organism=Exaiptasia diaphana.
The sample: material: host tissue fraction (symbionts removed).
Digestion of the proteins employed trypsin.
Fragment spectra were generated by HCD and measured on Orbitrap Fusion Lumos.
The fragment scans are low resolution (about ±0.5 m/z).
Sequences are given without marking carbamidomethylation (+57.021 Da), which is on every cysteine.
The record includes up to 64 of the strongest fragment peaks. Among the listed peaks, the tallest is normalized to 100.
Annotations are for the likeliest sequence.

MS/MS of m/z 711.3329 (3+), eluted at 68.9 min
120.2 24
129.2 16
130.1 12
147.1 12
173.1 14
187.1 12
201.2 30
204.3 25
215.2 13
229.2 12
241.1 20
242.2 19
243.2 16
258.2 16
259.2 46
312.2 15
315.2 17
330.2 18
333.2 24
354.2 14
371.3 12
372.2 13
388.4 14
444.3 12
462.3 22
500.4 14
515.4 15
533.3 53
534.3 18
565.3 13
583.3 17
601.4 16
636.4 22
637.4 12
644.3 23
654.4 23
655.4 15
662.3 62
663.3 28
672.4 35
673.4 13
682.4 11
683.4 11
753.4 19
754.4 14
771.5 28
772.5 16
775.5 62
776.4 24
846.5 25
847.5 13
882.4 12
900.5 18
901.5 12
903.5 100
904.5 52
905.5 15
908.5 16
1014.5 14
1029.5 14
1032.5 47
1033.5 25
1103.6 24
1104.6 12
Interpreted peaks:
129.2 y1-18
147.1 y1
187.1 y2-17
204.3 y2
241.1 b2-18
259.2 b2
315.2 y3-18
333.2 y3
354.2 b3-18
372.2 b3
388.4 y7^2+
444.3 y4-18
462.3 y4
500.4 b4
533.3 y5
534.3 y5 isotope
583.3 b5-18
601.4 b5
654.4 b6-18
662.3 y6
663.3 y6 isotope
672.4 b6
673.4 b6 isotope
753.4 b7-18
771.5 b7
772.5 b7 isotope
775.5 y7
776.4 y7 isotope
846.5 y8
847.5 y8 isotope
900.5 b8
901.5 b8 isotope
903.5 y9
904.5 y9 isotope
1029.5 b9
1032.5 y10
1033.5 y10 isotope
1103.6 y11
1104.6 y11 isotope
Sequence: EELQTAVEEAEGALEAEEGK
Estimated probability: 0.99
Not ruled out: none close
Elemental formula: C88H142N22O39 | Precursor error: -1.7 ppm | Matched intensity: 72% | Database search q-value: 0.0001 | Residues whose order the peaks leave open: none